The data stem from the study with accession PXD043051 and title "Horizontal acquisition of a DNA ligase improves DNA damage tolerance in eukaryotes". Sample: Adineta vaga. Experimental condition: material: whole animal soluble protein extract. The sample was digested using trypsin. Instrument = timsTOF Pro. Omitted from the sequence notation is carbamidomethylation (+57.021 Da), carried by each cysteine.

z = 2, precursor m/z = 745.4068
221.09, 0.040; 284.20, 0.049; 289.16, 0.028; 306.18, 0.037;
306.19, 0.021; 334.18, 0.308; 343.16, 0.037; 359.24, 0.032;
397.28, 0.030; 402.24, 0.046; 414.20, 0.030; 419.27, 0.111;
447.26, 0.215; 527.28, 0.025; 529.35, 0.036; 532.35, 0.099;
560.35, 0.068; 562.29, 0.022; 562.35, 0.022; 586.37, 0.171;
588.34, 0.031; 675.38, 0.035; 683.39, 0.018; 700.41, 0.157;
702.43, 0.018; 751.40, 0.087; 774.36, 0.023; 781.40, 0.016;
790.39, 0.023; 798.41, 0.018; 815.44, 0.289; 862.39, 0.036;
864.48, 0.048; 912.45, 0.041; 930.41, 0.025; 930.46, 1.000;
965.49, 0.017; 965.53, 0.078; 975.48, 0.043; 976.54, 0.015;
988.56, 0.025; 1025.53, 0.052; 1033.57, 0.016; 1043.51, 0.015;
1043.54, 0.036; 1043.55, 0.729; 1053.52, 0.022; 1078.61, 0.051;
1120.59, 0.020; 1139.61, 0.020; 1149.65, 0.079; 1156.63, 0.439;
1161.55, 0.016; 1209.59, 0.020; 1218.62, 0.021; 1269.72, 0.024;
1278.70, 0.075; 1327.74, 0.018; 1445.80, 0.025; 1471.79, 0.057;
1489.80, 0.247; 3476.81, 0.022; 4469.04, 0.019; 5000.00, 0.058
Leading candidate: YGLVIEDNGGIALR (75%); anything else (25%)
Peaks accounted for:
m/z 1156.63: y11
m/z 334.18: b3
m/z 815.44: y8
m/z 1489.80: precursor
m/z 586.37: y6
m/z 700.41: y7
m/z 221.09: b2
m/z 306.18: a3
m/z 529.35: y5
m/z 675.38: b6
m/z 359.24: y3
m/z 1269.72: y12
m/z 790.39: b7
m/z 1139.61: y11-NH3
m/z 683.39: y7-NH3
m/z 798.41: y8-NH3